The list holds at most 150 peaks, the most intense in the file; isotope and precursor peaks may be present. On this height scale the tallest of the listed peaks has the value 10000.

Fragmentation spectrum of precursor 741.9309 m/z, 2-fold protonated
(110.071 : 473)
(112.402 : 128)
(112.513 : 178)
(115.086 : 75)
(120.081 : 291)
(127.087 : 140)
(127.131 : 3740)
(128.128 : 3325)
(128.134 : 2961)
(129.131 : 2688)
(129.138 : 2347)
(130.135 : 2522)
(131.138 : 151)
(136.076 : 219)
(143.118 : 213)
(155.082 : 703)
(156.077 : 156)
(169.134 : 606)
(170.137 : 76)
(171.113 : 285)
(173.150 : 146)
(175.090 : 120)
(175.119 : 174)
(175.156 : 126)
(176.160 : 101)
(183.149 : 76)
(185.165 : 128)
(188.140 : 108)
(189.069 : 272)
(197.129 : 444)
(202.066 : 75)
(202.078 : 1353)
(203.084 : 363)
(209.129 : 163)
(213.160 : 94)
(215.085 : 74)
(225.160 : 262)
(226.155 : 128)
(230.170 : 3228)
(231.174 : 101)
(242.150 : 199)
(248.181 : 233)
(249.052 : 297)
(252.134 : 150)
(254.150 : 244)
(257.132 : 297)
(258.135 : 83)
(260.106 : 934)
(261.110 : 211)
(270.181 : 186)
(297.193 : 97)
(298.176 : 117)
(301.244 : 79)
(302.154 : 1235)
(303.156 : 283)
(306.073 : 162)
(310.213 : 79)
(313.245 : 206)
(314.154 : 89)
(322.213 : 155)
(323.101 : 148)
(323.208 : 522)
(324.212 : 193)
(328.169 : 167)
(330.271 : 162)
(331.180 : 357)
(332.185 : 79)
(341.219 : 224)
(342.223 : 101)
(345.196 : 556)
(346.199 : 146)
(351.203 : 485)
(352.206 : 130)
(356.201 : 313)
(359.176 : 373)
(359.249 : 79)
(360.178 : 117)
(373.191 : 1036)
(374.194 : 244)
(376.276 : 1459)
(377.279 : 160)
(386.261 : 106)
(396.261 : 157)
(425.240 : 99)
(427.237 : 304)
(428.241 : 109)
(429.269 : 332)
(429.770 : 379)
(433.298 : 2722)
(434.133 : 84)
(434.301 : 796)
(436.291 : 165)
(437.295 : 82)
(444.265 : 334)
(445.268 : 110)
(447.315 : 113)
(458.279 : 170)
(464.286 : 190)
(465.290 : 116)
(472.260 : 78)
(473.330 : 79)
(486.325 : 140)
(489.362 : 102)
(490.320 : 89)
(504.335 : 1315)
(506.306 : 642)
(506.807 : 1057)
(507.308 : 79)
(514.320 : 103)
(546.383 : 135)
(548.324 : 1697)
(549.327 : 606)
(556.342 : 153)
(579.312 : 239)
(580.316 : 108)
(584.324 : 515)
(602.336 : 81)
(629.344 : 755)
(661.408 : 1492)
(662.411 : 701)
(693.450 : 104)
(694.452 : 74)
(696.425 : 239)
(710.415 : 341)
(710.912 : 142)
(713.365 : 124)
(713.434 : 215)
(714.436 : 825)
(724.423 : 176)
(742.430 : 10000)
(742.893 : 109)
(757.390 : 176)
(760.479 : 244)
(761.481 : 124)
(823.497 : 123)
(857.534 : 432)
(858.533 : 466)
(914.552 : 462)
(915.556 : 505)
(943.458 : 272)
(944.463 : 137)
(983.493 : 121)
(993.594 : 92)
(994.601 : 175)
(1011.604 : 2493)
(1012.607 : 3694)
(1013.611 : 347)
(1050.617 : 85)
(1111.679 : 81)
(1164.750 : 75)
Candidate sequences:
1. LGMAVPGPVLDGK[TMT6plex]	0.99
Theoretical neutral mass: 1481.8479 Da; Observed mass: 1481.847 Da; Residues whose order the peaks leave open: L1-G2
Fragment assignments:
127.131,reporter ion
128.128,reporter ion
128.134,reporter ion
129.131,reporter ion
129.138,reporter ion
130.135,reporter ion
131.138,reporter ion
143.118,a2
171.113,b2
230.170,cleaved tag
231.174,cleaved tag isotope
252.134,int. PGP
254.150,int. VPG
260.106,int. GMA
261.110,int. GMA isotope
302.154,b3
303.156,b3 isotope
310.213,int. PVL
345.196,a4
346.199,a4 isotope
351.203,int. VPGP
352.206,int. VPGP isotope
359.176,int. GMAV
359.249,y1-NH3
360.178,int. GMAV isotope
373.191,b4
374.194,b4 isotope
376.276,y1
377.279,y1 isotope
425.240,int. PVLD
429.269,y6 2+
433.298,y2
434.301,y2 isotope
444.265,a5
445.268,a5 isotope
464.286,int. PGPVL
465.290,int. PGPVL isotope
472.260,b5
506.306,y8 2+
548.324,y3
549.327,y3 isotope
579.312,int. PGPVLD
580.316,int. PGPVLD isotope
661.408,y4
662.411,y4 isotope
760.479,y5
761.481,y5 isotope
857.534,y6
858.533,y6 isotope
914.552,y7
915.556,y7 isotope
993.594,y8-H2O
1011.604,y8

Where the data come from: The sample was taken from Chryseobacterium sp. P567. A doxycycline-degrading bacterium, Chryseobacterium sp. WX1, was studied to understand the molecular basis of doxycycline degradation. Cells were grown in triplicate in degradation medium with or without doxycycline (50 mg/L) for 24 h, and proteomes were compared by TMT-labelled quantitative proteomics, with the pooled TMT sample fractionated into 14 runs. The digest was prepared with trypsin. Which instrument and fragmentation? Orbitrap Exploris 480 and HCD.